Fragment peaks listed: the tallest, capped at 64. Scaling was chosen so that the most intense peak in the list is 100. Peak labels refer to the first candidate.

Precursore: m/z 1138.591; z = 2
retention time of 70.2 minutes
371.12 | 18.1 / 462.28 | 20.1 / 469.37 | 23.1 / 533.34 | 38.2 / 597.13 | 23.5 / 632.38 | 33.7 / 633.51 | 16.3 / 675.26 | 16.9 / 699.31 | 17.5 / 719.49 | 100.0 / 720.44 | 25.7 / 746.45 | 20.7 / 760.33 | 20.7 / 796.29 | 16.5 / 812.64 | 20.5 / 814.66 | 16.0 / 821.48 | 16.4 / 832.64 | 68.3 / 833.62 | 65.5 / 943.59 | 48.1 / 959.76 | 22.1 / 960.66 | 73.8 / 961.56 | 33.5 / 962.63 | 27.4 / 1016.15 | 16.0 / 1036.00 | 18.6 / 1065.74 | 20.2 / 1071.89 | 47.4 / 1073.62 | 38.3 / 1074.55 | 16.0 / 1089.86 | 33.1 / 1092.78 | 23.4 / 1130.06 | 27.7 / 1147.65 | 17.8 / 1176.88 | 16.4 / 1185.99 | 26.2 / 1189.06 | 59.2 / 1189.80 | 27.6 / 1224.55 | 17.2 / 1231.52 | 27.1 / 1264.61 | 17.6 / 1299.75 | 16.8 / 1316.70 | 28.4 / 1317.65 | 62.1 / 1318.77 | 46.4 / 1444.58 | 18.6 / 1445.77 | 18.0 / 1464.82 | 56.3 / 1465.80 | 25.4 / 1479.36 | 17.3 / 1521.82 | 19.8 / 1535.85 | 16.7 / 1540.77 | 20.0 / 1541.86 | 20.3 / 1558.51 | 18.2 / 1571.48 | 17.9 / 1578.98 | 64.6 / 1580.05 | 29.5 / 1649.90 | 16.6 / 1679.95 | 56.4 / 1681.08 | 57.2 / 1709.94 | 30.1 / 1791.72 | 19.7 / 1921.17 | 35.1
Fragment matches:
462.28 y4
533.34 y5
632.38 y6
719.49 y7
832.64 y8
960.66 y9
1073.62 y10
1189.06 y11
1317.65 y12
1464.82 y13
1578.98 y14
1679.95 y15
1921.17 y17
469.37 b4
812.64 b7
959.76 b8
1316.70 b11
1444.58 b12
814.66 y8-H2O
1016.15 y18-H2O++
1540.77 b13-NH3
1299.75 b11-NH3 or y12-H2O
633.51 y6 isotope
720.44 y7 isotope
961.56 y9 isotope
1074.55 y10 isotope
1318.77 y12 isotope
1445.77 b12 isotope
1465.80 y13 isotope
1541.86 b13-NH3 isotope
1580.05 y14 isotope
1681.08 y15 isotope
Shortlist: {"VQQLQTNFEDLQLSVADLSK": "secure"}
Modifications: none | Formula: C99H162N26O35 | Measured neutral mass: 2275.167 Da

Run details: The sample material stems from Cutibacterium granulosum DSM 20700. Digest: trypsin. Measured on Orbitrap Fusion Lumos (CID). The fragment scans are low resolution (about ±0.5 m/z).